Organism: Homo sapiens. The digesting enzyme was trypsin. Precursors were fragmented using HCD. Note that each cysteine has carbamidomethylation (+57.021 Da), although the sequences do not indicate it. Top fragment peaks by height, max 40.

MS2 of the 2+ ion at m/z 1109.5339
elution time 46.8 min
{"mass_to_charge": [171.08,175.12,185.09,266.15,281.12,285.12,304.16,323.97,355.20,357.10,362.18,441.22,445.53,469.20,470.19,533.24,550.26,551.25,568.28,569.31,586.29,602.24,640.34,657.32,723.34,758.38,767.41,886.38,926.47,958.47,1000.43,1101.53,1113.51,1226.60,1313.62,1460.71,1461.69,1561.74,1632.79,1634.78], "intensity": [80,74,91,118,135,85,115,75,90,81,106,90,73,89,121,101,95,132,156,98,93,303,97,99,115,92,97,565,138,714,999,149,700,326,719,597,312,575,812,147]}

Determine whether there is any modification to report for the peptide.
Yes, specifically deamidation on N15.

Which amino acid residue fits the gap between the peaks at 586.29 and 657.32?
Between the peaks lies a gap of 71.03, matching alanine (A), for which the residue mass is 71.04.

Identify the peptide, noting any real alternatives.
STNPSVATFSLINGN[+0.9840]ICHER (very likely); STNPSVATFSLIN[+0.9840]GNICHER (long shot)
The fragments leave the site open.

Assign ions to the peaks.
171.08	b2-H2O
175.12	y1
185.09	int. PS
285.12	b3-H2O
304.16	y2
441.22	y3
469.20	b5-H2O
470.19	b5-NH3
568.28	b6-H2O
586.29	b6
657.32	b7
886.38	y7
958.47	y17^2
1000.43	y8
1113.51	y9
1226.60	y10
1313.62	y11
1460.71	y12
1561.74	y13
1632.79	y14

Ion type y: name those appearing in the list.
y1, y2, y3, y7, y8, y9, y10, y11, y12, y13, y14 and y17.

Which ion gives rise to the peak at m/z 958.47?
That's y17^2 at m/z 958.47, in other words the last 17 residues (PSVATFSLINGNICHER), charge 2+.